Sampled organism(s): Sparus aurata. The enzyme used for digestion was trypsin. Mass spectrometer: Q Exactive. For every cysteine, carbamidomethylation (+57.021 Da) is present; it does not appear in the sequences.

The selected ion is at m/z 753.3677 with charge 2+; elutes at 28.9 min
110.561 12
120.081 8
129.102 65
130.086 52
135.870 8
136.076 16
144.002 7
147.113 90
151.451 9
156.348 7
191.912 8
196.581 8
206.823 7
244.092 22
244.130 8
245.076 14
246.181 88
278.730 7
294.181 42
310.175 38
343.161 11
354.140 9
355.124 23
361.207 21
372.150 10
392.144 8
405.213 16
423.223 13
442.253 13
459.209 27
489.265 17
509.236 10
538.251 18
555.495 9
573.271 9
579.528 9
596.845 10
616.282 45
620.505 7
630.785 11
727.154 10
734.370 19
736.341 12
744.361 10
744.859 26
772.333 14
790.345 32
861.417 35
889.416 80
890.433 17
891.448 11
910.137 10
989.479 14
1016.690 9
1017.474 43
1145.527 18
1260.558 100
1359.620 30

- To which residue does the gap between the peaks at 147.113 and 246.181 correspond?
  Peak-to-peak difference 99.068; matches valine (V), residue mass 99.068.

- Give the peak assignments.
  y1-H2O at 129.102, y1-NH3 at 130.086, y1 at 147.113, internal QD at 244.092, y2 at 246.181, internal QDV at 343.161, y3 at 361.207, internal QQD at 372.150, y4 at 489.265, b9++ at 509.236, b10++ at 573.271, b5 at 616.282, b11++ at 630.785, precursor-H2O++ at 744.361, precursor-NH3++ at 744.859, b7-H2O at 772.333, b7 at 790.345, a8 at 861.417, b8 at 889.416, a9 at 989.479, b9 at 1017.474, b10 at 1145.527, b11 at 1260.558, b12 at 1359.620

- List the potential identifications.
  RTWGDSSVQQDVK
Chance of being right: 0.99
Could also be: -

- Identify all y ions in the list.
  y1, y2, y3 and y4.

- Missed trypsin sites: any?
  n = 1; after R1.

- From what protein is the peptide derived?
  Endoplasmic reticulum chaperone BIP (HSPA5, A0A671V0X6), residues 107 to 119.